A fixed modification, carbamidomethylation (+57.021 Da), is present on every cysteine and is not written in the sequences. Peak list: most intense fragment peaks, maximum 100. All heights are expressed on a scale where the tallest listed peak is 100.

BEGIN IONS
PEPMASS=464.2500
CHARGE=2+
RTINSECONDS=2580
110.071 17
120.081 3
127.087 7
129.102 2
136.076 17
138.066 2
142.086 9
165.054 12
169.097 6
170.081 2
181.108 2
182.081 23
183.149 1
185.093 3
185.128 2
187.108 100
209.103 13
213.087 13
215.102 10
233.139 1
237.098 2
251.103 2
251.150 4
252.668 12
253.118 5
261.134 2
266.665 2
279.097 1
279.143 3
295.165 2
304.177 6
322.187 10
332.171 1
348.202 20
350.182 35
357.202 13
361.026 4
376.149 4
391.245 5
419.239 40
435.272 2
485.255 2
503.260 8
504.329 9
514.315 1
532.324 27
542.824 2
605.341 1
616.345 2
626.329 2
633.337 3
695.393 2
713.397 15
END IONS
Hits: {"DVPLHALY": "98%"}
Mods: none
Formula: C44H66N10O12
Calculated mass: 926.4862 Da
Share of listed intensity explained: 66%
Cleavages seen: 5 of 7
Protein: Asparagine synthetase [glutamine-hydrolyzing] (ASNS, P08243)
Protein positions: 209-216
Species: Homo sapiens
Neutral mass: 926.485 Da
Fragment assignments: 182.081 (y1) | 295.165 (y2) | 503.260 (y4) | 616.345 (y5) | 713.397 (y6) | 357.202 (y6 2+) | 215.102 (b2) | 633.337 (b6) | 187.108 (a2) | 605.341 (a6) | 181.108 (int HA-CO) | 185.128 (int AL) | 209.103 (int HA) | 251.150 (int LH) | 322.187 (int LHA) | 348.202 (int PLH) | 419.239 (int PLHA) | 435.272 (int LHAL) | 532.324 (int PLHAL) | 110.071 (immonium H) | 136.076 (immonium Y)

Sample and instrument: Organism of origin: Homo sapiens. Fragmented by HCD.